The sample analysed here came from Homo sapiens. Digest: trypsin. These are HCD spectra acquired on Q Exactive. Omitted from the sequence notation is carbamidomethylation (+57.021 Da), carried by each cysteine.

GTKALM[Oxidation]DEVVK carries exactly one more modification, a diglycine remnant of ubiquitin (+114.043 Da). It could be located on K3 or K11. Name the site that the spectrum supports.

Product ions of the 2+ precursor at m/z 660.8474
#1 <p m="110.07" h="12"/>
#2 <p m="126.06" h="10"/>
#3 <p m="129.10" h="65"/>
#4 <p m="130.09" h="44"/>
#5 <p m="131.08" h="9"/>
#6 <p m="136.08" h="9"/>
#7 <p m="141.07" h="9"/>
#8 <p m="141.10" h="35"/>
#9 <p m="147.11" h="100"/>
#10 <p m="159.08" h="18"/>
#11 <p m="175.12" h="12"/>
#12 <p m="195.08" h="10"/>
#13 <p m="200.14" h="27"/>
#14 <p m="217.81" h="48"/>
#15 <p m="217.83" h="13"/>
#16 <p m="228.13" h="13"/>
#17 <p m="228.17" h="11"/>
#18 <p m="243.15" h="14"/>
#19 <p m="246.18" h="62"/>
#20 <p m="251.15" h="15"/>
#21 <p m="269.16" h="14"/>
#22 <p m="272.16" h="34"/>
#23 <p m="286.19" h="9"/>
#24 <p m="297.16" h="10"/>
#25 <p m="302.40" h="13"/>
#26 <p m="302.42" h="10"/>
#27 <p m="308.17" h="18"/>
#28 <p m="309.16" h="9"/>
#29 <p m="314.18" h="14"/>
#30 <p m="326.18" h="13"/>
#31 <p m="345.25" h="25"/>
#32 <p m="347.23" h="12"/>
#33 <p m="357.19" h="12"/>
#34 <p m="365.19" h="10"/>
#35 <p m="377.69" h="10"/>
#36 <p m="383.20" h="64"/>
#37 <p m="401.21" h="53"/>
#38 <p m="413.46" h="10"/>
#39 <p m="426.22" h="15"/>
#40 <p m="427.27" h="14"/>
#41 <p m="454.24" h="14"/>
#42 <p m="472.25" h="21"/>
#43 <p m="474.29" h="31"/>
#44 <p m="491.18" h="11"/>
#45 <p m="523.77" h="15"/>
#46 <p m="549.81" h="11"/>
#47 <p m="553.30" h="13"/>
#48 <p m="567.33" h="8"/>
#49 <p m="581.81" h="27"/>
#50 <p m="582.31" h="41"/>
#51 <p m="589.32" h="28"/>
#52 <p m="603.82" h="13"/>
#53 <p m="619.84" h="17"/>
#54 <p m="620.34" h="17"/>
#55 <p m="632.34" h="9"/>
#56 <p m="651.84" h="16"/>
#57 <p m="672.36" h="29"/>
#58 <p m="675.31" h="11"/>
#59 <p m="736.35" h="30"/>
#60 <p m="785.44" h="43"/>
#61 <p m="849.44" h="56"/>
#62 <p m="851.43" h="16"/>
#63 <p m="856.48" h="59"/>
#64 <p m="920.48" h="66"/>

It sits on K3: GTK[GG]ALM[Oxidation]DEVVK. ion(s): y1+ at 147.11, y2+ at 246.18 and y8+ at 920.48 | fits: K3 | does not fit: K11.

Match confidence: 99%
What each peak is: 129.10 is y1-H2O+; 130.09 is y1-NH3+; 131.08 is a2+; 141.07 is b2-H2O+; 147.11 is y1+; 159.08 is b2+; 228.17 is y2-H2O+; 246.18 is y2+; 286.19 is int(K[GG]A-CO); 314.18 is int(K[GG]A); 345.25 is y3+; 383.20 is b3-H2O+; 401.21 is b3+; 427.27 is int(K[GG]AL); 454.24 is b4-H2O+; 472.25 is b4+; 474.29 is y4+; 491.18 is int(M[Oxidation]DEV); 549.81 is y9-CH4SO++; 567.33 is b5-H2O+; 581.81 is y9++; 589.32 is y5+; 632.34 is y10++; 651.84 is parent-H2O++; 672.36 is y6-CH4SO+; 736.35 is y6+; 785.44 is y7-CH4SO+; 849.44 is y7+; 856.48 is y8-CH4SO+; 920.48 is y8+